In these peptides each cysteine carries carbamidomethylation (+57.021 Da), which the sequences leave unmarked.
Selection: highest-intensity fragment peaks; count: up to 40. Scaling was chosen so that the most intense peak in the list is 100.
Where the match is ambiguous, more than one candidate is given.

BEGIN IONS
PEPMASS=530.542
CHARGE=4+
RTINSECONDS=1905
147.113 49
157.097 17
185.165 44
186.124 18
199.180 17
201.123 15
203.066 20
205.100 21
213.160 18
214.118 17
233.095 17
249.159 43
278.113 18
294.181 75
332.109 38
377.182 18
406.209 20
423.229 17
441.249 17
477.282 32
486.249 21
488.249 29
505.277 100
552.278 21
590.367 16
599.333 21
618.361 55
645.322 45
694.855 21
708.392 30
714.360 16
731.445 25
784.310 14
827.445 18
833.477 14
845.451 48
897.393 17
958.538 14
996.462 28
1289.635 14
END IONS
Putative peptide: KYNVILVSDEIHSDLVFK - 99%
PTMs: none | Formula: C98H155N23O29 | Explained intensity: 73% | Protein: cysteine-S-conjugate beta-lyase (Cthe_2800, A3DJ70) | Location: 192-209 | Residues the ladder does not order: K1-N3, S8-E10, S13-V16
Peak assignments: [(147.113, "y1+"), (294.181, "y2+"), (708.392, "y6+"), (845.451, "y7+"), (423.229, "y7++"), (958.538, "y8+"), (1289.635, "y11+"), (645.322, "y11++"), (694.855, "y12++"), (406.209, "b3+"), (505.277, "b4+"), (618.361, "b5+"), (731.445, "b6+"), (827.445, "y7-H2O+"), (488.249, "b4-NH3+"), (477.282, "a4+"), (590.367, "a5+"), (185.165, "int VI-CO"), (186.124, "int NV-CO"), (203.066, "int SD"), (213.160, "int VI"), (214.118, "int NV"), (278.113, "int YN"), (332.109, "int SDE"), (377.182, "int YNV")]

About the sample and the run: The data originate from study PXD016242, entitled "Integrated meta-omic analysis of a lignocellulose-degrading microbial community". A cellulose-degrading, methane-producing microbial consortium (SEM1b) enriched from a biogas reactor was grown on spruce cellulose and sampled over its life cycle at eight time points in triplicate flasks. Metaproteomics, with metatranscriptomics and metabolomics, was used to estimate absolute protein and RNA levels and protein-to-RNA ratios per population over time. Conditions of this sample: organism: SEM1b microbial consortium (Ruminiclostridium thermocellum, Coprothermobacter proteolyticus, Methanothermobacter thermautotrophicus and others); material: cells from culture; medium: spruce cellulose medium; time: 13 h. Enzyme used for proteolysis: trypsin. Fragment spectra were generated by HCD and measured on Q Exactive.